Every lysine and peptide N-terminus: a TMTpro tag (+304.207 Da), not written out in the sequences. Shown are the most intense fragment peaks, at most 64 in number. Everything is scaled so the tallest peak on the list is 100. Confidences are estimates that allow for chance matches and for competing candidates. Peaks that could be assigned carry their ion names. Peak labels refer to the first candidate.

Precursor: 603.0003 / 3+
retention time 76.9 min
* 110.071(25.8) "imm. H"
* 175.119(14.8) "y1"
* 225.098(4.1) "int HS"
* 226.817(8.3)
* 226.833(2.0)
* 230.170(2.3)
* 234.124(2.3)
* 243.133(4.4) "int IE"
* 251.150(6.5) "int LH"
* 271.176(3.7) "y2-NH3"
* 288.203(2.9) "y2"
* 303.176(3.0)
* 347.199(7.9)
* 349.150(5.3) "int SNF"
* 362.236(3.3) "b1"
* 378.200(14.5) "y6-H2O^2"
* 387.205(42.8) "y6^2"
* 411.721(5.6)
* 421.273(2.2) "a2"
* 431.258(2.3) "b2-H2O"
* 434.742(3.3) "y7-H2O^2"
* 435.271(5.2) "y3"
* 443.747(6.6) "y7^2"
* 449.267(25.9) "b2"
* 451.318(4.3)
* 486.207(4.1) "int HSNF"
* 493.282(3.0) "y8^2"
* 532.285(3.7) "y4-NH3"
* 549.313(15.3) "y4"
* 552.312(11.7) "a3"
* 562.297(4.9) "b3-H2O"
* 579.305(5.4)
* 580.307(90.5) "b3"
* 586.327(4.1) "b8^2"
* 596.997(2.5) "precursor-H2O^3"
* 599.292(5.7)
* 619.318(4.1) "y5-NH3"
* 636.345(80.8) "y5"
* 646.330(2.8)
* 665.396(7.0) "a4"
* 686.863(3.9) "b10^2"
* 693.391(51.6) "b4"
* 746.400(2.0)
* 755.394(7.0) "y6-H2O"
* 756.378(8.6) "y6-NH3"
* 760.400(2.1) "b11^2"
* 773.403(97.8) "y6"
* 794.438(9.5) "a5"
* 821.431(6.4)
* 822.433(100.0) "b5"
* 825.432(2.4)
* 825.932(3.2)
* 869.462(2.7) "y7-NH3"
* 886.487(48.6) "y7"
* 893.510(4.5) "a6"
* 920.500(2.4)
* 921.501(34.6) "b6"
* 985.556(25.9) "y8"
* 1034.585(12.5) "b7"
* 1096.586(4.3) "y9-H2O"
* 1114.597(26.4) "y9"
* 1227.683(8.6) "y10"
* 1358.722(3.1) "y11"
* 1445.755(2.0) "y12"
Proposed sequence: GSMIEVLHSNFIR [0.99]
Mods: only the fixed ones; Explained intensity: 93%; Bonds covered: 12 of 12; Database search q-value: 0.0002; Order taken from the database: none

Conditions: For digestion, trypsin was used. The measurements were made on Orbitrap Fusion Lumos.